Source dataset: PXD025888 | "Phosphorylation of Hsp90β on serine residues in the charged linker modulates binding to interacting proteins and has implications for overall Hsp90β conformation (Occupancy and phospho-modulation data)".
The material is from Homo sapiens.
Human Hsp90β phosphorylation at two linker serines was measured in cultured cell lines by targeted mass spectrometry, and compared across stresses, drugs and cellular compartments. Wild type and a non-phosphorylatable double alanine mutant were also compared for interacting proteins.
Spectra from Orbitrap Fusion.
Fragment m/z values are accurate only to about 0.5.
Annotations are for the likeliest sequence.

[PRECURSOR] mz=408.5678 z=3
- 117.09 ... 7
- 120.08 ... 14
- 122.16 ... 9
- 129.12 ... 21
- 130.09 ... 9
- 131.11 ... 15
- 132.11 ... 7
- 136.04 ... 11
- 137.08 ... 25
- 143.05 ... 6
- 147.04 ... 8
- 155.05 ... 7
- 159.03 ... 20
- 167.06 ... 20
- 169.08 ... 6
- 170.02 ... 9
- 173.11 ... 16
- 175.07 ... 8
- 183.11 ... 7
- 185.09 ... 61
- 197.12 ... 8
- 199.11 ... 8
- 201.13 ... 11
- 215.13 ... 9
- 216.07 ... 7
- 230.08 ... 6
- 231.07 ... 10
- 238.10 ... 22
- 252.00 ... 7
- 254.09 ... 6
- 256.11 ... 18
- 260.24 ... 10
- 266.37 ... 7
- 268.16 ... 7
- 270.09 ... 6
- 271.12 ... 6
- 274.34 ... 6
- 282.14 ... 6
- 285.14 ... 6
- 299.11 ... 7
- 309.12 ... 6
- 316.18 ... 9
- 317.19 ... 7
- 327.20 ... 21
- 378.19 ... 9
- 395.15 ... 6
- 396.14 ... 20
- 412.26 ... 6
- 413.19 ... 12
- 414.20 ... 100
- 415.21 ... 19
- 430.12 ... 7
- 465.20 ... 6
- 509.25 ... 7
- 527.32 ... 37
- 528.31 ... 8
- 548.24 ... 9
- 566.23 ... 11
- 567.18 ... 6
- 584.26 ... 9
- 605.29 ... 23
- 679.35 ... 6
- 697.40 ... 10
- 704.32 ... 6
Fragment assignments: [(167.06, "y1-H2O+"), (185.09, "y1+"), (238.10, "y2-H2O+"), (256.11, "y2+"), (268.16, "b2+"), (309.12, "y3-H2O+"), (327.20, "y3+"), (378.19, "b3-H2O+"), (396.14, "b3+"), (414.20, "y4+"), (415.21, "y4+ 13C"), (465.20, "b4-H2O+"), (509.25, "y5-H2O+"), (527.32, "y5+"), (528.31, "y5+ 13C"), (566.23, "b5-H2O+"), (584.26, "b5+"), (679.35, "b6-H2O+"), (697.40, "b6+")]
Candidates, best first:
1. K[+8.0142]MQSTLISAAR[+10.0083] (very high)
Theoretical neutral mass: 1222.6823 Da; Mass error: -0.6 ppm; Neutral mass: 1222.682 Da; Stretches of unproven order: K1-M2, S4-T5